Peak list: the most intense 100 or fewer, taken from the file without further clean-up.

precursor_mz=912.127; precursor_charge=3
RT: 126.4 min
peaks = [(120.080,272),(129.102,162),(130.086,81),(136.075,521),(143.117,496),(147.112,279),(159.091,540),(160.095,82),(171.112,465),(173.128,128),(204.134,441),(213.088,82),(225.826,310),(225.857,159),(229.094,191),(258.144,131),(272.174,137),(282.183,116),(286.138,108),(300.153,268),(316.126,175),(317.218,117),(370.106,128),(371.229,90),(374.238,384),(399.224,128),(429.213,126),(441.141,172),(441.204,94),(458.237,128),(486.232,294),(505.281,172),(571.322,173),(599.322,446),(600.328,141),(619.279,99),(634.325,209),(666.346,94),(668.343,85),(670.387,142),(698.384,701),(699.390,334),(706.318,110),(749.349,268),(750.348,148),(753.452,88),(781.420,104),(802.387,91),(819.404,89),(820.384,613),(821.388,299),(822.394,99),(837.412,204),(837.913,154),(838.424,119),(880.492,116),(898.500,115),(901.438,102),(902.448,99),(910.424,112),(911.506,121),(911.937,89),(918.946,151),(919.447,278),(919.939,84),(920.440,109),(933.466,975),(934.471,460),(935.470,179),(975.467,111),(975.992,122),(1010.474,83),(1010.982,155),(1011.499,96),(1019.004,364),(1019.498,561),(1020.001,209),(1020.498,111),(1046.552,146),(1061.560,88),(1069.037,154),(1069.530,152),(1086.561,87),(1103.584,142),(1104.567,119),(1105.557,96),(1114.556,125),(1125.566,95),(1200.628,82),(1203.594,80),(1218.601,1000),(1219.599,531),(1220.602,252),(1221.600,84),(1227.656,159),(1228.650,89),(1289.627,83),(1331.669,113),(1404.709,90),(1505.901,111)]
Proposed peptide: GLEWLVSLYNNNLN[Deamidated]GILADEMGLGK [very high, 98%]
Mods: deamidation on N14
Chemical formula: C122H192N30O39S
Backbone bonds with an ion: 22 of 24
From protein: SWI/SNF-related matrix-associated actin-dependent regulator of chromatin subfamily A member 4 (SMARCA4, P51532)
Position in protein: 761-785
Neutral mass: 2733.359 Da
Order taken from the database: G1-L2
Marked peaks: 129.102 y1-H2O, 130.086 y1-NH3, 136.075 imm(Y), 143.117 a2, 147.112 y1, 159.091 imm(W), 160.095 imm(W) isotope, 171.112 b2, 204.134 y2, 229.094 internal NN, 286.138 internal LN[Deamidated]G, 300.153 b3, 316.126 internal EW, 317.218 y3, 374.238 y4, 399.224 internal LN[Deamidated]GI, 429.213 internal LEW, 458.237 y9-H2O 2+, 486.232 b4, 505.281 y5, 571.322 a5, 599.322 b5, 600.328 b5 isotope, 634.325 y6, 666.346 y13 2+, 670.387 a6, 698.384 b6, 699.390 b6 isotope, 749.349 y7, 750.348 y7 isotope, 802.387 y8-H2O, 820.384 y8, 821.388 y8 isotope, 822.394 y8 2nd isotope, 837.412 y16 2+, 837.913 y16 2+ isotope, 880.492 b8-H2O, 898.500 b8, 910.424 y17-NH3 2+, 918.946 y17 2+, 919.447 y17 2+ isotope, 933.466 y9, 934.471 y9 isotope, 935.470 y9 2nd isotope, 975.467 y18 2+, 1010.474 y19-NH3 2+, 1010.982 y19-NH3 2+ isotope, 1019.004 y19 2+, 1019.498 y19 2+ isotope, 1020.001 y19 2+ 2nd isotope, 1020.498 y19 2+ 3rd isotope, 1046.552 y10, 1061.560 b9, 1086.561 y11-NH3, 1103.584 y11, 1218.601 y12, 1219.599 y12 isotope, 1220.602 y12 2nd isotope, 1221.600 y12 3rd isotope, 1289.627 b11, 1331.669 y13

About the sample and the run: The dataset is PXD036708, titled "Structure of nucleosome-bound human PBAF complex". Organism(s): Homo sapiens. Experimental condition: strain: Expi293F; material: purified recombinant PBAF complex bound to acetylated nucleosome; treatment: DSS cross-linking with ADP-BeF3. Peptides were produced with trypsin as the protease. Acquisition: HCD on Q Exactive.